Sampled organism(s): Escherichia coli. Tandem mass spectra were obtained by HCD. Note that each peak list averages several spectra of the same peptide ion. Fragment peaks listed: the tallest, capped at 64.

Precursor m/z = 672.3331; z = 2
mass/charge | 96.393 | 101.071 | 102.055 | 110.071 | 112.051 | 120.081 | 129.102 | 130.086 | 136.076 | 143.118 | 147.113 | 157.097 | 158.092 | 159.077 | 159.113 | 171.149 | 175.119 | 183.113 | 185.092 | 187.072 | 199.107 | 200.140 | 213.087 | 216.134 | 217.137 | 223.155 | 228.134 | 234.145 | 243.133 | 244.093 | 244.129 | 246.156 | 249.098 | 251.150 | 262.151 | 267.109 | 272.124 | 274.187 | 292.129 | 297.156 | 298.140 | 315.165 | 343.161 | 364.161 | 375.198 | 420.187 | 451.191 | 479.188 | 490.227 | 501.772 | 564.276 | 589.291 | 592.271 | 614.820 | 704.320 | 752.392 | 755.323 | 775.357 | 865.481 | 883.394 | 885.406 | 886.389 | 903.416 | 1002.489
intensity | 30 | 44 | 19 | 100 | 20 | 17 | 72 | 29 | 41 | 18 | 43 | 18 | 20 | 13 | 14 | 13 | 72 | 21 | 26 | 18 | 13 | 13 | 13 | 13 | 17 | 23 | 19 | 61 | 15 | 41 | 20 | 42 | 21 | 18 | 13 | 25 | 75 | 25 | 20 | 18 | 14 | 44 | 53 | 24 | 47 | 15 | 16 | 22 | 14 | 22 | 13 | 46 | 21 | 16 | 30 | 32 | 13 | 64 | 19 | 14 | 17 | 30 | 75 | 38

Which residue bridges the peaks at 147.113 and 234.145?
The match is serine (S): gap 87.032, residue mass 87.032.

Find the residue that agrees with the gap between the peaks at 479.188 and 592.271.
The residue matching the gap of 113.083 is leucine or isoleucine (L/I), residue mass 113.084.

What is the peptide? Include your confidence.
DPEHIYQQVSK
Assignment confidence: 99%

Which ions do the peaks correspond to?
Imm-Q 101.071, Imm-E 102.055, Imm-H 110.071, y1-H2O 129.102, y1-NH3 130.086, Imm-Y 136.076, y1 147.113, a2 185.092, b2 213.087, y2-H2O 216.134, y2 234.145, QVS-H2O internal 297.156, QVS internal 315.165, PEH internal 364.161, YQQ internal 420.187, a4 451.191, b4 479.188, y8(2+) 501.772, a5 564.276, b5 592.271, y10(2+) 614.820, y6 752.392, y7 865.481, b7 883.394